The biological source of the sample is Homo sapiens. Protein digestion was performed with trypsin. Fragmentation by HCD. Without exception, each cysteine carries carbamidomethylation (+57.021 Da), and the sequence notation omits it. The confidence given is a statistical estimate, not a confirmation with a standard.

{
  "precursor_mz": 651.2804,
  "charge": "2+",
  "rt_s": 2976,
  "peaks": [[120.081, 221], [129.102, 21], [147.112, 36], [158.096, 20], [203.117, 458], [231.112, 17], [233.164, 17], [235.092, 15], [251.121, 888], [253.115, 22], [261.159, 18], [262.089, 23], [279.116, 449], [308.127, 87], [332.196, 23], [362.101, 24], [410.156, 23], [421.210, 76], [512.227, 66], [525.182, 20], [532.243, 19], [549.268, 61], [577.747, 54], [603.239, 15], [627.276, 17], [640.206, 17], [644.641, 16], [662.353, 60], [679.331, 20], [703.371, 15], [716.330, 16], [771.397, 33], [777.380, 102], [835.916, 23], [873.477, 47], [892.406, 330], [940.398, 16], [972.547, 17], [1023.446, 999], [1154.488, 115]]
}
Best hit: FMMDDIQ(deam)LCK (99%)
Modified residues: deamidation on Q7
Elemental formula: C55H88N12O18S3
Calculated mass: 1300.5502 Da
Explained intensity: 78%
Cleavages seen: 7 of 9
Protein match: bMERB domain-containing protein 1 (BMERB1, Q96MC5)
Annotated peaks:
  1023.446 y8+
  251.121 a2+
  279.116 b2+
  892.406 y7+
  120.081 F immonium
  1154.488 y9+
  777.380 y6+
  512.227 y8++
  549.268 y4+
  662.353 y5+
  577.747 y9++
  147.112 y1+
  362.101 int. MDD
  410.156 b3+
  129.102 y1-H2O+
  525.182 b4+
  532.243 y4-NH3+
  640.206 b5+